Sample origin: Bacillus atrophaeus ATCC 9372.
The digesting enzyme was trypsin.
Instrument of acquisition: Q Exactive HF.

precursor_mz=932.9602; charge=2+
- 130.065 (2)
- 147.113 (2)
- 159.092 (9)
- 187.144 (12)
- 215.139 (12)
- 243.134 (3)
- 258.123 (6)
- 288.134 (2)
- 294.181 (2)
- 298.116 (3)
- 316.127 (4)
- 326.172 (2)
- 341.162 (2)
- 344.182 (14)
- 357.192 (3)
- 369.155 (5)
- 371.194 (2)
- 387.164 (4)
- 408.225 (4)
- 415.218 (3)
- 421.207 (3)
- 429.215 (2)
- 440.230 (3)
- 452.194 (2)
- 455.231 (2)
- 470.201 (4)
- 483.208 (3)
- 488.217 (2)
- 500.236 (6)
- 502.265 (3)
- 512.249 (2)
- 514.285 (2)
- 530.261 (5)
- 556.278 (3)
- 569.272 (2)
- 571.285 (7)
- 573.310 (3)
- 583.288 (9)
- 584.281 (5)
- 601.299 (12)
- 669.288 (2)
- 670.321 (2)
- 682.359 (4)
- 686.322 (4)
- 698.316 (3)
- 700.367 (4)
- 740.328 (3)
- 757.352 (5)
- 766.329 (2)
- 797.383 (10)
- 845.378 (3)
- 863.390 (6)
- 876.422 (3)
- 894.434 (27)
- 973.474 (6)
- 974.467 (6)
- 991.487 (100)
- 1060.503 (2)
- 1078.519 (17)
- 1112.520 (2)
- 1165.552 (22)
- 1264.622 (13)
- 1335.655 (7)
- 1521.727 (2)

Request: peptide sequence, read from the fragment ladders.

The precursor's neutral mass is 1863.906 Da, given m/z 932.9602 and charge 2+.

y ladder as read from the C-terminus, with water plus a proton (19.018) as the base:
y1 147.113: +128.095 = K
y2 294.181: +147.068 = F
y3 408.225: +114.044 = N
y4 571.285: +163.060 = Y
y6 797.383: +226.098 = a gap consistent with E + P
y7 894.434: +97.051 = P
y8 991.487: +97.053 = P
y9 1078.519: +87.032 = S
y10 1165.552: +87.033 = S
y11 1264.622: +99.070 = V
y12 1335.655: +71.033 = A
y13 1521.727: +186.072 = W
Gap between the last y ion and the whole peptide (MH+): 343.19 = a gap, left open

b series | from N-terminus | start H+ (1.007):
b2 215.139: +214.132 = a gap consistent with L/I + T
b3 344.182: +129.043 = E
b4 530.261: +186.079 = W
b5 601.299: +71.038 = A
b6 700.367: +99.068 = V

Partial sequence: {214.132}EWAVSSPP{226.098}YNFK.

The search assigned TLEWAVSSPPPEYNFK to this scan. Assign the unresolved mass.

214.132 Da is TL, whose residues add up to 214.132.
226.098 Da is PE, whose residues add up to 226.095.
Calculated mass 1863.904 Da; observed 1863.906 Da.

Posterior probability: 0.99
Fragment matches: 147.113 = y_1+; 159.092 = imm(W); 187.144 = a_2+; 215.139 = b_2+; 243.134 = int LE; 258.123 = int WA; 288.134 = int EW-CO; 294.181 = y_2+; 316.127 = int EW; 326.172 = b_3-H2O+; 344.182 = b_3+; 357.192 = int WAV; 369.155 = int EWA-H2O; 371.194 = int VSSP; 387.164 = int EWA; 408.225 = y_3+; 421.207 = int PPPE; 429.215 = int LEW; 502.265 = a_4+; 512.249 = b_4-H2O+; 530.261 = b_4+; 571.285 = y_4+; 601.299 = b_5+; 682.359 = b_6-H2O+; 698.316 = int PPPEYN; 700.367 = b_6+; 797.383 = y_6+; 876.422 = y_7-H2O+; 894.434 = y_7+; 973.474 = y_8-H2O+; 974.467 = y_8-NH3+; 991.487 = y_8+; 1060.503 = y_9-H2O+; 1078.519 = y_9+; 1165.552 = y_10+; 1264.622 = y_11+; 1335.655 = y_12+; 1521.727 = y_13+